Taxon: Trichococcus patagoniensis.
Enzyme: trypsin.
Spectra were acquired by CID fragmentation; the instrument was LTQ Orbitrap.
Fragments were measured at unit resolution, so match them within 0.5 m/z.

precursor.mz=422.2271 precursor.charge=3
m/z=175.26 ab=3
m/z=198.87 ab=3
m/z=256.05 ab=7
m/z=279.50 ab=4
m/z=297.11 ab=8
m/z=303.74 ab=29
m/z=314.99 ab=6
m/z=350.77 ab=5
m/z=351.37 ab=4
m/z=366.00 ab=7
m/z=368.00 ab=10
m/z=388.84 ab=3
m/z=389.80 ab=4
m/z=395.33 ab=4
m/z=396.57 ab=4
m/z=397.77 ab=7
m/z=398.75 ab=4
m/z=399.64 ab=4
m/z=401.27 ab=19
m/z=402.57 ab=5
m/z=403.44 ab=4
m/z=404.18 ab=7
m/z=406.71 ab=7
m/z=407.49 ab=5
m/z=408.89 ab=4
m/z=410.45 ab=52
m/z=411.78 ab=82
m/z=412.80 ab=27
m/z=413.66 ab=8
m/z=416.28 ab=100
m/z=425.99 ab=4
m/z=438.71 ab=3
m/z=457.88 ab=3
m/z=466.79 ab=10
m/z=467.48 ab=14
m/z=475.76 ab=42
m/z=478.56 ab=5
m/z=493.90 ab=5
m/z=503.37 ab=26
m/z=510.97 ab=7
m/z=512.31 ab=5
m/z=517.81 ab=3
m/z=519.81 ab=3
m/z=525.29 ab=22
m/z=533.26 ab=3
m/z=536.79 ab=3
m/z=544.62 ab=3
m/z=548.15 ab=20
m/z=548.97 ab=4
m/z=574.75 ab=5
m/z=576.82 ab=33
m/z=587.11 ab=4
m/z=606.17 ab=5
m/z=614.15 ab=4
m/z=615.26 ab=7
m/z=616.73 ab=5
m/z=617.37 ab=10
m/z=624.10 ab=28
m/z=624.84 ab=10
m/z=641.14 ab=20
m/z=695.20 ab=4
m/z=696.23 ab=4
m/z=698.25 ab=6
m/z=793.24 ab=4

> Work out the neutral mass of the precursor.
The m/z less the proton mass (1.00728), all multiplied by 3, is 1263.659 Da.

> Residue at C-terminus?
R (arginine).

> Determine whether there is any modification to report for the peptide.
No modification to report.

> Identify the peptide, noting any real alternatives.
QSVQSEGKFVR
Posterior probability: 0.99

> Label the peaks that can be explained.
{"175.26": "y1", "297.11": "b3-H2O", "303.74": "y5++", "368.00": "y6++", "411.78": "y7++", "416.28": "prec-H2O+++", "466.79": "y8-H2O++", "475.76": "y8++", "525.29": "y9++"}

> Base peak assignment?
At m/z 416.28: prec-H2O+++, corresponding to the whole peptide after loss of water.

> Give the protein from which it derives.
Elongation factor G (fusA, A0A2T5IP98), residues 488 to 498.

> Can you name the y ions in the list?
y1, y5, y6, y7, y8 and y9.